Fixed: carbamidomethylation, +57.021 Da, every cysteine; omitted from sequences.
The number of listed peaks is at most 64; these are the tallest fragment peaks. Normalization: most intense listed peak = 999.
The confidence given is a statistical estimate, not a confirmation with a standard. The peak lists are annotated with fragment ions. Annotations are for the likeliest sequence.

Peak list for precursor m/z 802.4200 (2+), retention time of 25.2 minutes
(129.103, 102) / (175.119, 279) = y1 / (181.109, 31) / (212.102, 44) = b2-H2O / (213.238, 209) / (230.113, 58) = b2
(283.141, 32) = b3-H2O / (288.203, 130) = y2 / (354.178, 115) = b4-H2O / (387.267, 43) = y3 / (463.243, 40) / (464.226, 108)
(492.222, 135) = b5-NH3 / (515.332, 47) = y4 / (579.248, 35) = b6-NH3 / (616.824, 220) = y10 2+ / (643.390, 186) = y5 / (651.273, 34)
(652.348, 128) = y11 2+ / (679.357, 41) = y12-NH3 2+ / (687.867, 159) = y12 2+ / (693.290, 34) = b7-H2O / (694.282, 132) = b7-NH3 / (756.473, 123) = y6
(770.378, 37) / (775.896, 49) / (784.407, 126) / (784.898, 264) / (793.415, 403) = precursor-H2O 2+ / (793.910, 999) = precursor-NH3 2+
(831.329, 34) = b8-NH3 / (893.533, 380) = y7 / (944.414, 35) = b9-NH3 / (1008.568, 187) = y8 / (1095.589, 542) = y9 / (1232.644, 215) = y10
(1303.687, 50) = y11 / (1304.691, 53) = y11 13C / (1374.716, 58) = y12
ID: QTAAHSDHLQQVLR
Certainty: confident, 99%
PTMs: none
Elemental formula: C67H110N24O22
Precursor mass error: +1.7 ppm
Backbone bonds with an ion: 12 of 13
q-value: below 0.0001
Source protein: MICOS complex subunit MIC60 (DPMN_163049, A0A9D4EQH3)
Species: Dreissena polymorpha
Precursor neutral mass: 1602.825 Da
Order not fixed by the main ion series: Q1-T2

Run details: Biological source: Dreissena polymorpha. Protein digestion was performed with trypsin. Run on Q Exactive.